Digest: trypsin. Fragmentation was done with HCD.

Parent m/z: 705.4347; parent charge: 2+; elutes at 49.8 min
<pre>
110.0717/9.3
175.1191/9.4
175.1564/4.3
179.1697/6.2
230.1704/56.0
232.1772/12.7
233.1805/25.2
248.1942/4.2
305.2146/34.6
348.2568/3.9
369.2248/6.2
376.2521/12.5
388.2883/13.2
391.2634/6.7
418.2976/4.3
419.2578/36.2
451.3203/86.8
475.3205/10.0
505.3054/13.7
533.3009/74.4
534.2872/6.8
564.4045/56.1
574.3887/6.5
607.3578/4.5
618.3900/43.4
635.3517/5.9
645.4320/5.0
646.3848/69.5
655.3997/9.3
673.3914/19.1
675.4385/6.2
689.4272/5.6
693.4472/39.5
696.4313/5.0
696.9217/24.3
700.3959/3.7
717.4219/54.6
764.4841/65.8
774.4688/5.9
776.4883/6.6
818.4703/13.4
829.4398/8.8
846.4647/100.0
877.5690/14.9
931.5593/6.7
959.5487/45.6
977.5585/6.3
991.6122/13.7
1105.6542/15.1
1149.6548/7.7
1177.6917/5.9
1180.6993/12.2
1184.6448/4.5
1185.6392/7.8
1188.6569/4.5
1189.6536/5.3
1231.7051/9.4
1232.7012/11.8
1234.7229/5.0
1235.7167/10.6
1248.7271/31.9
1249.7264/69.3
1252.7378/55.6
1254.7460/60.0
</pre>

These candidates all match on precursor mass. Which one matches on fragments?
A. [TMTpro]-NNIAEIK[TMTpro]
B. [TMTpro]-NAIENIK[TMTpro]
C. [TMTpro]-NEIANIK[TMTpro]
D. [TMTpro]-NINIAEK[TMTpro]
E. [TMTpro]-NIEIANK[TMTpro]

A; [TMTpro]-NNIAEIK[TMTpro]. Matched ions (b and y): 12 for A, 6 for B, 6 for C, 6 for D and 5 for E.

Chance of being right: 99%
Peak assignments:
- b5, 846.4647
- y1, 451.3203
- b2, 533.3009
- b3, 646.3848
- y4, 764.4841
- y2, 564.4045
- b4, 717.4219
- b6, 959.5487
- a3, 618.3900
- y3, 693.4472
- b1, 419.2578
- tag ion, 305.2146
- precursor-NH3^2+, 696.9217
- y5, 877.5690
- y6, 991.6122
- a2, 505.3054
- a5, 818.4703
- b5-NH3, 829.4398
- a1, 391.2634
- a6, 931.5593
- y3-H2O, 675.4385
- a4, 689.4272
- precursor-H2O^2+, 696.4313
- b4-NH3, 700.3959